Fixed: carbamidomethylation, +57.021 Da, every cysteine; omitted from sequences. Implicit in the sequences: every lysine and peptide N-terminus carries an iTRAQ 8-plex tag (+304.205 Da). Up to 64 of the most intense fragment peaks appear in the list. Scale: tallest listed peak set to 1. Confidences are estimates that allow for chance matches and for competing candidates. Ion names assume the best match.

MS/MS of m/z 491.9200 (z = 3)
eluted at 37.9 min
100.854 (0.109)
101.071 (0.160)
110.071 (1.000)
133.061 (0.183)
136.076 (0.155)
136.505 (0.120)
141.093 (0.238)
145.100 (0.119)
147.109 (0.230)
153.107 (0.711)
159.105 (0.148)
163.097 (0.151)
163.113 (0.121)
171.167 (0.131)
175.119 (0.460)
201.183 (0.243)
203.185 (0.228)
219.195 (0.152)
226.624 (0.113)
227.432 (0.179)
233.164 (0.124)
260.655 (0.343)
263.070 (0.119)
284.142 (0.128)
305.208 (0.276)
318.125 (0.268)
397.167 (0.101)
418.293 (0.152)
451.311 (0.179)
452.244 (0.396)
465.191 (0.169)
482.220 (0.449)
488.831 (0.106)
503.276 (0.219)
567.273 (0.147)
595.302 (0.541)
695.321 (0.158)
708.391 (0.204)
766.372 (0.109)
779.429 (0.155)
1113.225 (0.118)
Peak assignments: 175.119 -> y1 +R, 482.220 -> y3 +FC, 595.302 -> y4 +I, 708.391 -> y5 +I, 779.429 -> y6 +A, 452.244 -> b1 +M(+15.99), 567.273 -> b2 +D, 695.321 -> b3 +Q, 766.372 -> b4 +A, 318.125 -> y2-NH3, 465.191 -> y3-NH3, 503.276 -> b2-CH4SO, 101.071 -> Q immonium
Plausible peptides: {"M(+15.99)DQAIIFCR": "near certain, 99%"}
PTMs: oxidation on M1 | Calculated monoisotopic mass: 1472.7423 Da | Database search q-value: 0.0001

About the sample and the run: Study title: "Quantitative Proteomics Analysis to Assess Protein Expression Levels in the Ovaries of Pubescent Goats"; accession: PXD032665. Species of origin: Capra hircus. Experimental condition: strain: Anhui white goat; material: ovary; itraq mix: prepubertal and pubertal ovaries. The sample was digested using trypsin. MS/MS acquired on Q Exactive HF.